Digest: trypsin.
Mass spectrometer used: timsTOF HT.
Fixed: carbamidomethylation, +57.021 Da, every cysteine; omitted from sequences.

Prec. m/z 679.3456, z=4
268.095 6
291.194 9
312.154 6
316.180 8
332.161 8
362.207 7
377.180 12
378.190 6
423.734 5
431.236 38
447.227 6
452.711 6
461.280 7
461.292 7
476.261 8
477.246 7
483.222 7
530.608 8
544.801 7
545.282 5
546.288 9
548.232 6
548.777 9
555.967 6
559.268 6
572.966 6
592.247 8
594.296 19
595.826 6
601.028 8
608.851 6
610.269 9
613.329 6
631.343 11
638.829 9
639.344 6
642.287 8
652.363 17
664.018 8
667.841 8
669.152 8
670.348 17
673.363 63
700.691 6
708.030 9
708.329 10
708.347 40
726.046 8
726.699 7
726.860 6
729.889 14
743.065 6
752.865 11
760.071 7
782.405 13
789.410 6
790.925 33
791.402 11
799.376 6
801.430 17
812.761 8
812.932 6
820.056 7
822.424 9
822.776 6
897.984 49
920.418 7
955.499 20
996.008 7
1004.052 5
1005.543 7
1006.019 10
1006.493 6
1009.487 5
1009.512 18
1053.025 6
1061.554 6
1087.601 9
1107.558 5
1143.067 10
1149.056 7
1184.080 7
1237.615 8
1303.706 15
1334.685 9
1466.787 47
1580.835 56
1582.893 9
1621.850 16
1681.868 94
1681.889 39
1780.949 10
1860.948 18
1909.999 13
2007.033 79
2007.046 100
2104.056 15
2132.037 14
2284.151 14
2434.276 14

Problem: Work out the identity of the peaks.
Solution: y3 461.292, y5 673.363, y8^2 546.288, y9^2 595.826, y10 1303.706, y10^2 652.363, y11 1466.787, y12 1580.835, y12^2 790.925, y13 1681.868, y14^2 897.984, y15 1909.999, y15^2 955.499, y16 2007.033, y18 2284.151, b3 332.161, b4 431.236, b5 594.296, b6 708.347, b8 920.418, y12-17^2 782.405, y17-17 2104.056, internal-VVY 362.207

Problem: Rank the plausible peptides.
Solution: TMVVYNPDITNYIVRFDPN[+0.9840]WKK (highly likely, 95%)